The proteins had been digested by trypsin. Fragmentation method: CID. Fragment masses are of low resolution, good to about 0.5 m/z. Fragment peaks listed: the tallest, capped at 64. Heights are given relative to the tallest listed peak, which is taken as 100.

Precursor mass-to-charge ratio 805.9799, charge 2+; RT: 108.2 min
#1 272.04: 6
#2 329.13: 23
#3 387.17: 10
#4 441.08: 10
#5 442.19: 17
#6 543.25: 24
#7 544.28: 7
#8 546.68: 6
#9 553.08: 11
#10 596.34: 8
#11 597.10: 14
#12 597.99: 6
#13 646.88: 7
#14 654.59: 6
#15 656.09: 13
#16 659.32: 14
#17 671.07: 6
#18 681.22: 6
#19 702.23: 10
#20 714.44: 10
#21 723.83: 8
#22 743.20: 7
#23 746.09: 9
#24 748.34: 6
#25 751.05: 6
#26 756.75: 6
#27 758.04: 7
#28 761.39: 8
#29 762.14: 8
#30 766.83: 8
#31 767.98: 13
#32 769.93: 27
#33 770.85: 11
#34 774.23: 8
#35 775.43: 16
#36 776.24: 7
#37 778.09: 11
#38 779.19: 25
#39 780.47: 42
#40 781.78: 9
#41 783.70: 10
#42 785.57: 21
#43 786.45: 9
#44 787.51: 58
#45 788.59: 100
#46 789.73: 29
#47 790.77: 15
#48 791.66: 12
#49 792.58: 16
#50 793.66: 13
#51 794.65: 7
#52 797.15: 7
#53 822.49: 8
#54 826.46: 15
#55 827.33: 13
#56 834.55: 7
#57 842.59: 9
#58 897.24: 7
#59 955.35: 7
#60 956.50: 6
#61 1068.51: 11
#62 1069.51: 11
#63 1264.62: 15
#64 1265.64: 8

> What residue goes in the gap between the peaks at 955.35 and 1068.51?
A gap of 113.16 fits leucine or isoleucine (L/I), residue mass 113.08.

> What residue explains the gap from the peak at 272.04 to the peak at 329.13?
The spacing comes out at 57.09. That corresponds to glycine (G), residue mass 57.02.

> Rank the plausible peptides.
DLVSSLVAGLLTIGPR - almost certain, 99%

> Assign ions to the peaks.
272.04 y2
329.13 y3
387.17 a4
442.19 y4
543.25 y5
544.28 y5 13C
714.44 b7
748.34 y15++
797.15 prec-H2O++
826.46 y8
955.35 b10
1068.51 b11
1264.62 b13-H2O
1265.64 b13-H2O 13C

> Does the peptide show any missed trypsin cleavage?
It has none.